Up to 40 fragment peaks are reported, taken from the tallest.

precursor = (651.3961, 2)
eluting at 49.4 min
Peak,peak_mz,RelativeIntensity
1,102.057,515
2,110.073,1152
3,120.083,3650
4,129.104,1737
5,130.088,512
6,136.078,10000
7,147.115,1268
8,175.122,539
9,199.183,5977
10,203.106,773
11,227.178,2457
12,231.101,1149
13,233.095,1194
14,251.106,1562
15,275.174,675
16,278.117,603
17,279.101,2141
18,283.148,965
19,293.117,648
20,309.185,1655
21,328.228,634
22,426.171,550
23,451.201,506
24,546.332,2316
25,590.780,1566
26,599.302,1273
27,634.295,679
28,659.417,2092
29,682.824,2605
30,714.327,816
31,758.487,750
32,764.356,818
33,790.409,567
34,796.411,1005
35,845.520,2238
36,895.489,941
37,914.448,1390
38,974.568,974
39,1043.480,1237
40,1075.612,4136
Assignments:
147.12	y1 +K
275.17	y2 +Q
546.33	y5 +GTI
659.42	y6 +I
758.49	y7 +V
845.52	y8 +S
974.57	y9 +E
1075.61	y10 +T
227.18	b2 +LI
328.23	b3 +T
129.10	y1-H2O
130.09	y1-NH3
199.18	a2
102.06	imm E
Possible identities:
1) LITESVIGTIQK | 0.99
Modified residues: none
Molecular formula: C58H104N14O19
Precursor mass error: +13.4 ppm
Matched intensity: 40%
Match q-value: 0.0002
Protein match: Na+/H+ antiporter (RAK27_06485, A0AAW9K1A9)
Position in protein: 598-609
Observed mass: 1300.778 Da
Order not shown by the fragments: G8-I10

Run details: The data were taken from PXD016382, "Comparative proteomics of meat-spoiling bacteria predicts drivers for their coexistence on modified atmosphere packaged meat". Experimental condition: material: bacterial cells; medium: meat simulation medium; time: exponential growth phase. Digestion: trypsin. Acquisition details: instrument Q Exactive HF-X, fragmentation HCD.